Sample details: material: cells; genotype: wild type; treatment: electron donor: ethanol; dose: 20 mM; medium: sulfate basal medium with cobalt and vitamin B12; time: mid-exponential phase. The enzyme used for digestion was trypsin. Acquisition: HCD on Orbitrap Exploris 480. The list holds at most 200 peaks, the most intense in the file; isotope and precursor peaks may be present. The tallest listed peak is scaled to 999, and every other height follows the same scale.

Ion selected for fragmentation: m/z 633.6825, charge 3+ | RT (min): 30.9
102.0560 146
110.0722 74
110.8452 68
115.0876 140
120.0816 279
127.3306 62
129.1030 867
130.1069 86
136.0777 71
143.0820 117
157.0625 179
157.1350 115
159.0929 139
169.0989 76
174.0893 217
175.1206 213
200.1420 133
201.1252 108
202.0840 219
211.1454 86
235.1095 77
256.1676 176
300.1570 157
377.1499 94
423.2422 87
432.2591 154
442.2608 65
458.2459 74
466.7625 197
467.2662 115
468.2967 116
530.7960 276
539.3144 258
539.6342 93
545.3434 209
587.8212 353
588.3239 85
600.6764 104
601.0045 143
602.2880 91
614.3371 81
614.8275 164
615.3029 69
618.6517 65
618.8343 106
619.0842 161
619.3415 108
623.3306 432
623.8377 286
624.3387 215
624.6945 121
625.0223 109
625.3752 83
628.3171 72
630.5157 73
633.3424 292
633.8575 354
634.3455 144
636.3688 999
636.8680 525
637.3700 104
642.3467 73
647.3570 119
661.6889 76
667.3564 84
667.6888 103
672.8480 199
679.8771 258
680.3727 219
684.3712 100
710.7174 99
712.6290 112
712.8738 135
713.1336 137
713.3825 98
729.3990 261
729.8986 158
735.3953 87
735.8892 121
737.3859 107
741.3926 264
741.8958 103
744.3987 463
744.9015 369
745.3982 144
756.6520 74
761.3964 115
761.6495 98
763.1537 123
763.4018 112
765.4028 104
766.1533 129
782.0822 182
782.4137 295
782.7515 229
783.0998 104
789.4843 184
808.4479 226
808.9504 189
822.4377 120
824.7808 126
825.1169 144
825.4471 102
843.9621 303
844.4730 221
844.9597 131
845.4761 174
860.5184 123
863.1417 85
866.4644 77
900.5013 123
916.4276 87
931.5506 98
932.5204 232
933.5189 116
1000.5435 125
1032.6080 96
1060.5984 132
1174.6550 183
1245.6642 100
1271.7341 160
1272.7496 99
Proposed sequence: AALADWPAATAAHLAPVPR - 0.99
Formula: C87H135N25O23 | Precursor error: +4.9 ppm | Cleavages seen: 11 of 18 | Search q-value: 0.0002 | From protein: Thiamine-monophosphate kinase (thiL, A0A4P6HK76) | Protein positions: 181-199
Assignments: y13(2+) at 636.37; y13(2+) isotope at 636.87; y14(2+) at 729.40; y1 at 175.12; y7 at 789.48; y12 at 1174.66; b3 at 256.17; y13 at 1271.73; y14(2+) isotope at 729.90; int LAD at 300.16; a2 at 115.09; immonium W at 159.09; y8 at 860.52; y16(2+) at 822.44; b2 at 143.08; y4 at 468.30; y13(2+) 2nd isotope at 637.37; y9 at 931.55; y10 at 1032.61; immonium H at 110.07; b6 at 628.32; b13-18(2+) at 615.30